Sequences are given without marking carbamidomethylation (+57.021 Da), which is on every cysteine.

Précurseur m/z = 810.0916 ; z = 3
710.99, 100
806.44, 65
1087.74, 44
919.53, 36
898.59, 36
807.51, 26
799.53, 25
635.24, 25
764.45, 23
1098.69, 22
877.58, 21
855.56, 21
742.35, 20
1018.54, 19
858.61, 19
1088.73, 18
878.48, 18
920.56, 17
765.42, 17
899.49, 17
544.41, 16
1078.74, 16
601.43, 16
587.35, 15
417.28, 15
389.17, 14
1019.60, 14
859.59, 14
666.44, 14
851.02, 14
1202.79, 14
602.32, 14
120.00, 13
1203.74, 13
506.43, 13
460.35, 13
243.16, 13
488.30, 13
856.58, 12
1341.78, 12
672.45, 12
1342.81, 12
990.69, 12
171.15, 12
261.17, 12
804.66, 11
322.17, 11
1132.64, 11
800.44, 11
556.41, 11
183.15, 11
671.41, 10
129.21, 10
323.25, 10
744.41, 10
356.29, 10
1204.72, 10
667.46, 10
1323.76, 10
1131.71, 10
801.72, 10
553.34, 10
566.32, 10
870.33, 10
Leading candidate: RSQVEAQVLESNPLLEAFGNAR
ID confidence: secure
Other candidates: n/a
PTMs: none
Chemical formula: C104H170N32O35
Monoisotopic mass: 2427.2506 Da
Error: +1.0 ppm
Intensity explained: 43%
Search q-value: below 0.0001
Protein match: Myosin F (TGME49_278870, A0A125YRU2)
Location: 230-251
Observed mass: 2427.253 Da
Residues whose order the peaks leave open: R1-Q7, E10-S11, E16-F18, G19-R22
Fragment annotation: a1 = 129.21, y4 = 417.28, b9²⁺ = 506.43, y10²⁺ = 544.41, y11²⁺ = 601.43, b6 or b12²⁺ = 671.41, b13-H2O²⁺ = 710.99, y7 = 764.45, b7 = 799.53, b7 isotope = 800.44, y15-H2O²⁺ = 806.44, y8 = 877.58, b8 = 898.59, b8 isotope = 899.49, y9 = 990.69, y10 = 1087.74, y10 isotope = 1088.73, b12-H2O = 1323.76, b12 = 1341.78, b12 isotope = 1342.81

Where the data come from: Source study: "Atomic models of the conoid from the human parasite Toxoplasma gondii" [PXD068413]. Biological source: Toxoplasma gondii. Protein digestion was performed with trypsin. For these measurements the instrument was Orbitrap Eclipse. Expect fragment mass errors of up to 0.5 m/z.